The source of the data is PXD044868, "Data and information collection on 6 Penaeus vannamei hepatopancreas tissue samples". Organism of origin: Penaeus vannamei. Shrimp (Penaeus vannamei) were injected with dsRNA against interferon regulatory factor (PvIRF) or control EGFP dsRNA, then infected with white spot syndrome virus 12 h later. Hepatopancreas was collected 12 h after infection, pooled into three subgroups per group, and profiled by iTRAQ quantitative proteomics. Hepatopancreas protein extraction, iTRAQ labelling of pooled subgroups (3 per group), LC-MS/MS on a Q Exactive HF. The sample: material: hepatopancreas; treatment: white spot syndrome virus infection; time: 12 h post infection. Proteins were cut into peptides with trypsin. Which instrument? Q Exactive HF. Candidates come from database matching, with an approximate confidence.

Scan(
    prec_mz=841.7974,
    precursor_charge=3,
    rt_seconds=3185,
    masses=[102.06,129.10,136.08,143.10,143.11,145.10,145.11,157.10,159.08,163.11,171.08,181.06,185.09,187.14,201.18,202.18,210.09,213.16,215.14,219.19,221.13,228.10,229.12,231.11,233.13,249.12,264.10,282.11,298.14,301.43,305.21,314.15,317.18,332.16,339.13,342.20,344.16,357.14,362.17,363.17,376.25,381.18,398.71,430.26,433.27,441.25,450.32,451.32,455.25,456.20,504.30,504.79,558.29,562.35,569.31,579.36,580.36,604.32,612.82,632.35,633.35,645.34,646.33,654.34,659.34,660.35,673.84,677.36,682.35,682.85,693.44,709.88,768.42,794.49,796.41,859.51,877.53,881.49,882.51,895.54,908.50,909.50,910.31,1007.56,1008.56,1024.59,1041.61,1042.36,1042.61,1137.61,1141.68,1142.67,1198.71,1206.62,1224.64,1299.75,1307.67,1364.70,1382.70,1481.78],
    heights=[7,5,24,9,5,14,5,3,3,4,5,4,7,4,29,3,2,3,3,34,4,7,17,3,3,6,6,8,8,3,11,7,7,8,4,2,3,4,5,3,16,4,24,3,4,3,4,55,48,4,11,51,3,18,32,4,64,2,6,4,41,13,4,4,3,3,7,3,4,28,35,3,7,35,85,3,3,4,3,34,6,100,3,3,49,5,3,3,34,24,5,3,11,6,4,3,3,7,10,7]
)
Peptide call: (itraq8)-AGAEYIVESTGVFTTIEK(itraq8)
Probability: 99%
Formula: C100[13C]14H183N25[15N]2O36 | Calculated mass: 2522.3729 Da | Precursor error: -1.0 ppm | Bond coverage: 16 of 17 | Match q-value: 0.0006 | Precursor neutral mass: 2522.370 Da | Order not fixed by the main ion series: T10-G11
Fragment ions: {"imm(E)": 102.06, "GV-CO internal": 129.10, "imm(Y)": 136.08, "GV internal": 157.10, "TG internal": 159.08, "TI-CO internal": 187.14, "IV internal": 213.16, "TI internal": 215.14, "FT-CO internal": 221.13, "VE internal": 229.12, "FT-H2O internal": 231.11, "FT internal": 249.12, "intact tag": 305.21, "IVE internal": 342.20, "b1": 376.25, "b2": 433.27, "y1": 451.32, "b3": 504.30, "y2-H2O": 562.35, "y2": 580.36, "b4": 633.35, "y3": 693.44, "a5": 768.42, "y4": 794.49, "b5": 796.41, "y5-H2O": 877.53, "y5": 895.54, "b6": 909.50, "b7": 1008.56, "y6-H2O": 1024.59, "y6": 1042.61, "b8": 1137.61, "y7": 1141.68, "b9-H2O": 1206.62, "b9": 1224.64, "y9": 1299.75, "b10-H2O": 1307.67, "b11-H2O": 1364.70, "b11": 1382.70, "b12": 1481.78}